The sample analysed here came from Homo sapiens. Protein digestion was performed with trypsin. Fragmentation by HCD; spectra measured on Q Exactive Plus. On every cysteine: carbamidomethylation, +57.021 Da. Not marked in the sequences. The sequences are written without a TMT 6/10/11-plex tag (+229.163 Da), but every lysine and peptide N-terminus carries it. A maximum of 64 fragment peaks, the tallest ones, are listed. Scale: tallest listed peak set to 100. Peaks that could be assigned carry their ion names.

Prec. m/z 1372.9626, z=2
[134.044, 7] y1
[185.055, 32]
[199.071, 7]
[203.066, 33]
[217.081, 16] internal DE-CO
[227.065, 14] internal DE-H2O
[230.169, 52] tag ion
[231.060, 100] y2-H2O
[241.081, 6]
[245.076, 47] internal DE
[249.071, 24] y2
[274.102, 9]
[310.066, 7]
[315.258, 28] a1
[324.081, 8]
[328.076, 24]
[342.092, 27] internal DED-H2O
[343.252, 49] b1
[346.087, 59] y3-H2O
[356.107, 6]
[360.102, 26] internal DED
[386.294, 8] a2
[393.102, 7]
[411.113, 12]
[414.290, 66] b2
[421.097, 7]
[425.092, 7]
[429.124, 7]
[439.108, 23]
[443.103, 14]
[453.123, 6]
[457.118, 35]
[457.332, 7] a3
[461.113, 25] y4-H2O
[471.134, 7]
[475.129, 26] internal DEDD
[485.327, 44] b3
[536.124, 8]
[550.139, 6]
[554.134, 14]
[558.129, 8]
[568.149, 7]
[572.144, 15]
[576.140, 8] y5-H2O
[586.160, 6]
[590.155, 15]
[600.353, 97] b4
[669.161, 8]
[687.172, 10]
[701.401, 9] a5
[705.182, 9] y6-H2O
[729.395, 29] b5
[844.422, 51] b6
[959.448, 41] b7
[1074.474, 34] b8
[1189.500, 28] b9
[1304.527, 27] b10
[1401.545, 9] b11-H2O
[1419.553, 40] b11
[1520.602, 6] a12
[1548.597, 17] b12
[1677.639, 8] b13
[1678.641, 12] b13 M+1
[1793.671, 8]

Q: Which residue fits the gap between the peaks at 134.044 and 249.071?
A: Gap 115.027: aspartate (D), residue mass 115.027.

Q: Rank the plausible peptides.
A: LAADEDDDDDDEEDDDEDDDDD
Chance of being right: 0.99

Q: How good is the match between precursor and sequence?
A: Computed m/z 1372.9604, giving +1.6 ppm error.